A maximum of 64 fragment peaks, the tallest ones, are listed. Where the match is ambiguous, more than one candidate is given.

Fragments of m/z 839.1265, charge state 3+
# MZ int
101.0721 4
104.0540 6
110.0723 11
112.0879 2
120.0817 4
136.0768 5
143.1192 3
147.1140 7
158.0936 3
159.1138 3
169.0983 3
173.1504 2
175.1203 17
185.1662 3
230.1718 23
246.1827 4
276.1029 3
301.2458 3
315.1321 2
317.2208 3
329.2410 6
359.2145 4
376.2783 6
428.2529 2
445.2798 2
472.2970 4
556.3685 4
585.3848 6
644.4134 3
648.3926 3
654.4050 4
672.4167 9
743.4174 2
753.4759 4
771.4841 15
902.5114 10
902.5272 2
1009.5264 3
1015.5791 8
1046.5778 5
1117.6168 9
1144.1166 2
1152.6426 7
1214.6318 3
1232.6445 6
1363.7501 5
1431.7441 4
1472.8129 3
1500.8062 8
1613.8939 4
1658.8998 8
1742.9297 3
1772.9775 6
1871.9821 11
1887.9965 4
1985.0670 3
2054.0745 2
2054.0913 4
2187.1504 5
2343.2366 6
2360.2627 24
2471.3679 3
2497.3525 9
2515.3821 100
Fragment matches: 110.0723 -> imm H, 112.0879 -> imm R-NH3, 136.0768 -> imm Y, 158.0936 -> y1-NH3+, 175.1203 -> y1+, 230.1718 -> tag ion, 301.2458 -> a1+, 329.2410 -> b1+, 644.4134 -> y6+, 743.4174 -> b5+, 1015.5791 -> y9+, 1152.6426 -> y10+, 1232.6445 -> b9-H2O+, 1363.7501 -> b10+, 1472.8129 -> a11+, 1500.8062 -> b11+, 1613.8939 -> b12+, 1742.9297 -> b13+, 1772.9775 -> y15+, 1871.9821 -> b14+, 1887.9965 -> y16+, 1985.0670 -> b15+, 2054.0745 -> b16-H2O+, 2187.1504 -> y19+, 2515.3821 -> prec+
Best match: (tmt)-VVAEDRYTSIHIEELSVVAR
Est. probability: 0.99
Not ruled out: n/a
Mods: a TMT 6/10/11-plex tag on the N-terminus | Molecular formula: C108[13C]4H184N29[15N]O35 | Matched intensity: 55% | Bonds covered: 10 of 19 | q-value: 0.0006 | Protein match: DNA-directed RNA polymerase subunit beta (rpoB, Q0K606) | Location: 828-847 | Organism: Cupriavidus necator

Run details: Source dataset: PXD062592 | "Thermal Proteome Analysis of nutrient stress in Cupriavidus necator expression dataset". Derived from Cupriavidus necator H16. The study examines how Cupriavidus necator H16 responds to nitrogen limitation, which induces PHA bioplastic production. Cells were grown 48 h in minimal gluconate medium with full or limited ammonium. They were compared by expression proteomics and by TMT-labelled thermal proteome profiling of intact cells across a heat gradient. Proteins were proteolysed with trypsin. The spectra were recorded on Q Exactive. Processing: isotope clusters collapsed and converted to charge 1; other peaks left as measured.